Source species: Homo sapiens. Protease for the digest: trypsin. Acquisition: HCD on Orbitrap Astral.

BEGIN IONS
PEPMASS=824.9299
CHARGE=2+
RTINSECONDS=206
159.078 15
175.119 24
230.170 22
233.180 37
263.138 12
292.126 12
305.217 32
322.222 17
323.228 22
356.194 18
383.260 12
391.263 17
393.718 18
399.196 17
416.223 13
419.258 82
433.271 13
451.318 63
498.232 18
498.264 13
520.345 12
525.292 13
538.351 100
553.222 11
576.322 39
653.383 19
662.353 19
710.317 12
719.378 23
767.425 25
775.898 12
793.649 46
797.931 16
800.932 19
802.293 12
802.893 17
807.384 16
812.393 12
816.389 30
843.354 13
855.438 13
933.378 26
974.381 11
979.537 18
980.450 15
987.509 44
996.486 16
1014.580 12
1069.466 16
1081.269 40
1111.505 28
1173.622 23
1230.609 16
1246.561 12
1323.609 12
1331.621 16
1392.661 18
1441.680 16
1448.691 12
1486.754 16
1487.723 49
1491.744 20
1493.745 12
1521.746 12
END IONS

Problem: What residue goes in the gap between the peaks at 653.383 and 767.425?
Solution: The spacing of 114.042 matches asparagine (N), whose residue mass is 114.043.

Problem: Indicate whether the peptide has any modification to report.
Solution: Yes. The peptide carries the following: a TMTpro tag on the N-terminus and a TMTpro tag on K9.

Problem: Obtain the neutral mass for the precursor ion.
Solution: 1647.845 Da, the result of (m/z minus 1.00728) times 2.

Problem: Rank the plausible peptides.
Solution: (+304.21)-NGWGYNDSK(+304.21) [very high]

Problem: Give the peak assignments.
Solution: 538.351 (y2); 419.258 (b1); 451.318 (y1); 987.509 (y6); 305.217 (intact tag); 1111.505 (b7); 767.425 (y4); 719.378 (b4); 662.353 (b3); 653.383 (y3); 391.263 (a1); 1230.609 (y8); 996.486 (b6); 520.345 (y2-H2O)

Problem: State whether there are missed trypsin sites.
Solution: No missed cleavages.

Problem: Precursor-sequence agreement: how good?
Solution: The theoretical value, m/z 824.9324, yields a relative error of -3.0 ppm.